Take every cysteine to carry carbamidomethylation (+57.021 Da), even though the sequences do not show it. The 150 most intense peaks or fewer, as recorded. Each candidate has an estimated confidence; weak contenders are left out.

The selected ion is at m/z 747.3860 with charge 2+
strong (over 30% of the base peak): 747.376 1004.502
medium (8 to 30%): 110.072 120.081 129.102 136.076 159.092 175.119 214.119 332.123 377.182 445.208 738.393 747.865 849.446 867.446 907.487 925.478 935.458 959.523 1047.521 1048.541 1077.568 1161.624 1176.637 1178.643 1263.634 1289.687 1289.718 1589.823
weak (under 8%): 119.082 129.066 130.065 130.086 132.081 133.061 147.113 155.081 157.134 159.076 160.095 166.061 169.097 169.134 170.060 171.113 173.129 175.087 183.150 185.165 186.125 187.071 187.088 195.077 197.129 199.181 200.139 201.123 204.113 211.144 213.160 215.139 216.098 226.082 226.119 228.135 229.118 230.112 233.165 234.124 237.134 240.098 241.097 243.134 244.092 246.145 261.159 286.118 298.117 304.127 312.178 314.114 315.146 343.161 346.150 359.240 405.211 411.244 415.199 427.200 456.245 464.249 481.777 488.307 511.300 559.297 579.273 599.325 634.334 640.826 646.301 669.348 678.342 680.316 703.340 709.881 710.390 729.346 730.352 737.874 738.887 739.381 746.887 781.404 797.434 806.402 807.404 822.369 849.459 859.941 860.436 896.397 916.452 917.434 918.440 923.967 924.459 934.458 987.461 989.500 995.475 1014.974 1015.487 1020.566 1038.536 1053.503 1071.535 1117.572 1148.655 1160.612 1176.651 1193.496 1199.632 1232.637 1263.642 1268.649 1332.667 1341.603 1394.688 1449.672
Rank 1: VNYLHENNVVHR
Estimated confidence: 99%
Modifications: none
Precursor error: +2.6 ppm
Cleavages seen: 9 of 11
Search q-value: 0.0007
Neutral mass: 1492.757 Da
Termini: one end was not made by the enzyme
Marked peaks:
m/z 110.07: imm(H)
m/z 136.08: imm(Y)
m/z 175.12: y1
m/z 186.13: a2
m/z 214.12: b2
m/z 312.18: y2
m/z 377.18: b3
m/z 411.24: y3
m/z 427.20: b7-NH3++
m/z 559.30: y9++
m/z 640.83: y10++
m/z 738.39: y6
m/z 867.45: y7
m/z 1004.50: y8
m/z 1117.57: y9
m/z 1263.63: y10-NH3
m/z 1394.69: y11

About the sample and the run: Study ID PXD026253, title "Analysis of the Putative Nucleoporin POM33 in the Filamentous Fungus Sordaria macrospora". This one is from Sordaria macrospora. Mycelium grown 3 d in liquid BMM; anti-TagRFP-T immunoprecipitation on Protein G Dynabeads; SDS-PAGE, lanes cut into 4 pieces, tryptic in-gel digestion, C18 StageTips; nanoLC C18 94 min gradient, Q Exactive HF, top10 HCD DDA; MaxQuant LFQ. Experimental condition: material: mycelium; medium: biomalt maize medium (BMM), liquid; time: 3 days growth; extract: anti-TagRFP-T pulldown, in-gel tryptic digest. The digestion used trypsin. Mass spectrometer: Q Exactive HF. Note that fragments of known charge are reported as if singly charged.